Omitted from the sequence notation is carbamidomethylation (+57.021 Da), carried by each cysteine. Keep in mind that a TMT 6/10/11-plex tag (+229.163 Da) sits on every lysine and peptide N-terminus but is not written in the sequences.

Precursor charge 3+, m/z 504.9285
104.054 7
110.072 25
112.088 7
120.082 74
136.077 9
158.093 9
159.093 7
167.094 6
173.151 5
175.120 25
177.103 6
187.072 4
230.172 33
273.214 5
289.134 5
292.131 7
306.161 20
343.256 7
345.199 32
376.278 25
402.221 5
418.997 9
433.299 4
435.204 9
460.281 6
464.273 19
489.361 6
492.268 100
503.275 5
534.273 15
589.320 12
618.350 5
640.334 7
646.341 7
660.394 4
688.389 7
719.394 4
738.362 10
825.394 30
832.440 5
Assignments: 175.120 y1 | 306.161 y2 | 435.204 y3 | 534.273 y4 | 738.362 y6 | 825.394 y7 | 345.199 b1 | 492.268 b2 | 589.320 b3 | 688.389 b4 | 832.440 b6 | 158.093 y1-NH3 | 289.134 y2-NH3 | 464.273 a2 | 660.394 a4 | 292.131 SGF internal | 104.054 imm(M) | 112.088 imm(R-NH3) | 120.082 imm(F) | 230.172 tag ion
Call: DFPVSGFVEMR
Match probability: 99%
Other possibilities: nothing close
Mods: only the fixed ones; Backbone bonds with an ion: 10 of 10; Precursor neutral mass: 1511.764 Da; Order taken from the database: none

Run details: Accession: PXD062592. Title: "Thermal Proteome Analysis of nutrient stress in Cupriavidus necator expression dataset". Species: Cupriavidus necator H16. Conditions of this sample: strain: H16; material: cells. enzyme=trypsin. Run on Q Exactive. Where isotope peaks gave a fragment's charge, it was converted to its singly charged m/z.